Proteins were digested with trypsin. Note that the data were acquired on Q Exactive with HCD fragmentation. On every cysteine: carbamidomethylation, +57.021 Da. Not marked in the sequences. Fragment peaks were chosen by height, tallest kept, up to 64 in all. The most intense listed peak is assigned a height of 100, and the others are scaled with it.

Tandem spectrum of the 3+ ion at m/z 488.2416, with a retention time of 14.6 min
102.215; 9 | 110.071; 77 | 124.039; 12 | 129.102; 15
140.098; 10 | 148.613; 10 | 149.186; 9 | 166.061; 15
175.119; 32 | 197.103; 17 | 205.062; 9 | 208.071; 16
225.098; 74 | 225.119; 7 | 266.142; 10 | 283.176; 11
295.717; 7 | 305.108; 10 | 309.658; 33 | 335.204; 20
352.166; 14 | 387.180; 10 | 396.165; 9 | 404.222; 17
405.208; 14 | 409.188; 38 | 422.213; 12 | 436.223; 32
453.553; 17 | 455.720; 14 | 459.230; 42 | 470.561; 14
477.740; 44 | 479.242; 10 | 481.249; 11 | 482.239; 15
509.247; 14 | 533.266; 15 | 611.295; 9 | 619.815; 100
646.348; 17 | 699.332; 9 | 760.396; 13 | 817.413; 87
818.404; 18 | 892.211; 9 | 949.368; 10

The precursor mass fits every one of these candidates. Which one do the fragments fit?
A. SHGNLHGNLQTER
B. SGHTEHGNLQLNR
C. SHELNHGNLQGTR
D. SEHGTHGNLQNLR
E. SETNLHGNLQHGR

A
b and y ions matched in the spectrum: 13 for A, 1 for B, 3 for C, 1 for D and 1 for E.

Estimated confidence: very high, 99%
Explained peaks:
ion	m/z
y1	175.119
y3	405.208
y4	533.266
y5	646.348
y6	760.396
y7	817.413
y8²⁺	477.740
y11²⁺	619.815
y12³⁺	459.230
b2	225.098
b4	396.165
b5	509.247
b7²⁺	352.166
b8²⁺	409.188
y11-NH3²⁺	611.295
a2	197.103
a5	481.249
precursor-H2O³⁺	482.239
HGNL internal	422.213
Imm-H	110.071